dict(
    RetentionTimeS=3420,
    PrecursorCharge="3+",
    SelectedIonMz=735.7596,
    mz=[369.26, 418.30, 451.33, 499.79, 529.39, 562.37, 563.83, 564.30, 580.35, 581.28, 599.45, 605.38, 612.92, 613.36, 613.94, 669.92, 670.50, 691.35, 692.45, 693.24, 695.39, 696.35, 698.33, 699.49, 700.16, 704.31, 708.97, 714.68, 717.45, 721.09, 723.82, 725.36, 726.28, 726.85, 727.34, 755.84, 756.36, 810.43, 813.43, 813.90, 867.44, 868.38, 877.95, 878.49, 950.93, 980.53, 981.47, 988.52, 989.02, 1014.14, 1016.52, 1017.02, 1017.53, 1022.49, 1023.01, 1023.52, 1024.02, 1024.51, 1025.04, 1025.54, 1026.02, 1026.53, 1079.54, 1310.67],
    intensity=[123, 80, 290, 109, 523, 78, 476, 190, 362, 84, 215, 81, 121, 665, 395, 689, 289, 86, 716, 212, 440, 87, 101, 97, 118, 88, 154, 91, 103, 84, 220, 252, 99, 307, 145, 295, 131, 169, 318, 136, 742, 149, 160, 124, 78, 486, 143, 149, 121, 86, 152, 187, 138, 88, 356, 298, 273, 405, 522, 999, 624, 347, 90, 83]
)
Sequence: [TMTpro]-K[TMTpro]FNQVLGDDEK[TMTpro] [confident, 99%]
Mods: a TMTpro tag on the N-terminus, a TMTpro tag on K1 and a TMTpro tag on K11
Elemental formula: C80[13C]21H164N18[15N]6O29
Theoretical neutral mass: 2204.2623 Da
Matched intensity: 38%
Bond coverage: 9 of 10
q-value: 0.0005
Protein: Sister chromatid cohesion protein PDS5 homolog A (PDS5A, Q29RF7)
Location: 558-568
Interpreted peaks: y1 (451.33), y2 (580.35), y3 (695.39), y4 (810.43), y5 (867.44), y6 (980.53), y7 (1079.54), b1(2+) (369.26), b3(2+) (499.79), b4(2+) (563.83), b5(2+) (613.36), b6(2+) (669.92), b7(2+) (698.33), b8(2+) (755.84), b9(2+) (813.43), b10(2+) (877.95), y2-H2O (562.37), y2 13C (581.28), y3 13C (696.35), y5 13C (868.38), y6 13C (981.47)

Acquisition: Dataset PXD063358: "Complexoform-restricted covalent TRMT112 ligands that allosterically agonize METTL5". Species of origin: Homo sapiens. Sample details: strain: Ramos; material: cells; extract: streptavidin enrichment of probe-labelled proteins (protein-directed ABPP); method: TMT multiplex, MS3, Orbitrap; multiplexed conditions: DMSO or competitors FWG-1A, FWG-1B, FWG-2A, FWG-2B (50 µM, 3 h) followed by alkyne probes FWG-3A, FWG-3B, FWG-4A, FWG-4B (10 µM, 1 h); fraction: 08. The digest was prepared with trypsin. Fragmentation used: CID. Fragment tolerance: 0.5 m/z.